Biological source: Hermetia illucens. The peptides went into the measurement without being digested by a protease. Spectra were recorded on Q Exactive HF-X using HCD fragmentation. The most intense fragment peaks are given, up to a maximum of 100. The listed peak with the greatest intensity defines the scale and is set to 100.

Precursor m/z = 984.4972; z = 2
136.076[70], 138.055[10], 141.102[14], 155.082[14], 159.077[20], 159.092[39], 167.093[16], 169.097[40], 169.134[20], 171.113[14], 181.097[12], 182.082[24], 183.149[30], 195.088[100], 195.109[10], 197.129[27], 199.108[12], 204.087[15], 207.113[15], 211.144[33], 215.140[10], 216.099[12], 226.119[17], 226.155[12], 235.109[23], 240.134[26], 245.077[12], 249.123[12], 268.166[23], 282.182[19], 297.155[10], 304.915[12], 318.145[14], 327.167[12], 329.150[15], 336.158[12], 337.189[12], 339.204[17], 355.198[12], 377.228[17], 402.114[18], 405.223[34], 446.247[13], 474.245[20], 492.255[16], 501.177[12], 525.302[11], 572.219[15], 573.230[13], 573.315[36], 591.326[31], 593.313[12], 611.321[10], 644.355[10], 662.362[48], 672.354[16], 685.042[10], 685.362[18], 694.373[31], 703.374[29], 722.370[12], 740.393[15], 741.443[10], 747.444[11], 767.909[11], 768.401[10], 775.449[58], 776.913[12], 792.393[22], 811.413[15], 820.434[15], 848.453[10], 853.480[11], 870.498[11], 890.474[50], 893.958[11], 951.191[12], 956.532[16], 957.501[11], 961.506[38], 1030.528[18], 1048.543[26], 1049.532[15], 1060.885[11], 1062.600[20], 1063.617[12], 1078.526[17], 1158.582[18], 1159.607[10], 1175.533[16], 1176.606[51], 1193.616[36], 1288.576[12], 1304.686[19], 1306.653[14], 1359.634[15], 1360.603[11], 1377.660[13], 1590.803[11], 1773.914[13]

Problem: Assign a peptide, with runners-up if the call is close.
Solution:
1. HGPLSVAIDASQKTFSFY [0.99]

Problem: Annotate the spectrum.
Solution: imm(Y) = 136.076 | int. GP = 155.082 | int. AS = 159.077 | a2 = 167.093 | int. VA = 171.113 | y1 = 182.082 | int. PL-28 = 183.149 | b2 = 195.088 | int. FS-28 = 207.113 | int. PL = 211.144 | int. SQ = 216.099 | int. FS = 235.109 | int. TF = 249.123 | int. GPL = 268.166 | int. TFS-18 = 318.145 | y2 = 329.150 | int. TFS = 336.158 | int. GPLS = 355.198 | a4 = 377.228 | b4 = 405.223 | b5-18 = 474.245 | b5 = 492.255 | b6-18 = 573.315 | b6 = 591.326 | b7-18 = 644.355 | b7 = 662.362 | b14-18^2 = 694.373 | b14^2 = 703.374 | b15-18^2 = 767.909 | b15-17^2 = 768.401 | b8 = 775.449 | b15^2 = 776.913 | y6 = 792.393 | b16-18^2 = 811.413 | b16^2 = 820.434 | b9 = 890.474 | b17^2 = 893.958 | b10 = 961.506 | b11-18 = 1030.528 | b11 = 1048.543 | y9 = 1078.526 | b12-18 = 1158.582 | y10-18 = 1175.533 | b12 = 1176.606 | b13 = 1304.686 | y11 = 1306.653 | y12-18 = 1359.634 | y12 = 1377.660 | y16 = 1773.914

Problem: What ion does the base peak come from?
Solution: Peak at m/z 195.088, assigned b2: the first 2 residues (HG), charge 1+.

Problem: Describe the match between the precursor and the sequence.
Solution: Theoretical m/z 984.4967; mass error +0.5 ppm.